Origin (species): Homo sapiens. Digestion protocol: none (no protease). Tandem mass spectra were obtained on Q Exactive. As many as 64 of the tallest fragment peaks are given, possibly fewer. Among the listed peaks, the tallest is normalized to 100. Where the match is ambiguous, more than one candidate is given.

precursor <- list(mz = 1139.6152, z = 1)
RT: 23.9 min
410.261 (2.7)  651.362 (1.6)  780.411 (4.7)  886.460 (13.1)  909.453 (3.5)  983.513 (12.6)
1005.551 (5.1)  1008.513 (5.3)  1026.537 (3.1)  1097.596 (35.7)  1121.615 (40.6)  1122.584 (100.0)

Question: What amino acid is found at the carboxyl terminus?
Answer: Residue: leucine or isoleucine (L/I).

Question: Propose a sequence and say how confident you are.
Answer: RPRPSGEEVL
Estimated confidence: secure

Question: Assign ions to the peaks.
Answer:
  886.46 y8
  983.51 y9 +P
  410.26 b3 +RPR
  651.36 b6 +PSG
  780.41 b7 +E
  909.45 b8 +E
  1008.51 b9 +V
  1121.62 precursor-H2O
  1122.58 precursor-NH3

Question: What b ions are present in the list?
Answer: b3, b6, b7, b8 and b9.

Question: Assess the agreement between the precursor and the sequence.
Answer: By calculation the m/z is 1139.6167, which means an error of -1.4 ppm.

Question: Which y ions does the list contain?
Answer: y8 and y9.